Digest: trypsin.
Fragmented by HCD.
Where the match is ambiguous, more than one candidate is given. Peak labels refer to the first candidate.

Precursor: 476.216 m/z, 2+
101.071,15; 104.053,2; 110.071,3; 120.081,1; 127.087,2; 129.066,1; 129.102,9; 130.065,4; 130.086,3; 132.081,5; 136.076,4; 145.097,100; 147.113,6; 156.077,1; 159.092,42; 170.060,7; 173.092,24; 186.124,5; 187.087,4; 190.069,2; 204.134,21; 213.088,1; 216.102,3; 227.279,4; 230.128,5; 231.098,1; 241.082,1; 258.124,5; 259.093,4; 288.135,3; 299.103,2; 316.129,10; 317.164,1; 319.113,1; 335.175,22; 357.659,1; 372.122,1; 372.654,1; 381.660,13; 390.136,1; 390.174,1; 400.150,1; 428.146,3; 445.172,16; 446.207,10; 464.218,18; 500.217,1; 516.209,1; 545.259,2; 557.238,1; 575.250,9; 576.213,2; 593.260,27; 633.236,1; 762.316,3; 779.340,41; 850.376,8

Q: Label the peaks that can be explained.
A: [(147.113, "y1 +K"), (204.134, "y2 +G"), (335.175, "y3 +M"), (464.218, "y4 +E"), (593.260, "y5 +E"), (779.340, "y6 +W"), (390.174, "y6^2"), (850.376, "y7 +A"), (173.092, "b2 +TA"), (129.102, "y1-H2O"), (130.086, "y1-NH3"), (186.124, "y2-H2O"), (317.164, "y3-H2O"), (446.207, "y4-H2O"), (575.250, "y5-H2O"), (762.316, "y6-NH3"), (381.660, "y6-NH3^2"), (145.097, "a2"), (230.128, "internal-AW-CO"), (231.098, "internal-EE-CO"), (241.082, "internal-EE-H2O"), (258.124, "internal-AW"), (259.093, "internal-EE"), (288.135, "internal-WE-CO"), (316.129, "internal-WE"), (372.122, "internal-EEM-H2O"), (390.136, "internal-EEM"), (445.172, "internal-WEE"), (516.209, "internal-AWEE"), (576.213, "internal-WEEM"), (104.053, "immonium M"), (159.092, "immonium W")]

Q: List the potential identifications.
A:
1. TAWEEMGK: 99%

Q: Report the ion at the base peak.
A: m/z 145.097 is due to a2, that is, the first 2 residues (TA), charge 1+, minus CO.

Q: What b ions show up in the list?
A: b2.

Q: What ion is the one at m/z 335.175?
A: The m/z 335.175 peak is y3, meaning the last 3 residues (MGK), charge 1+.

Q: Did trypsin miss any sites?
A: No missed sites.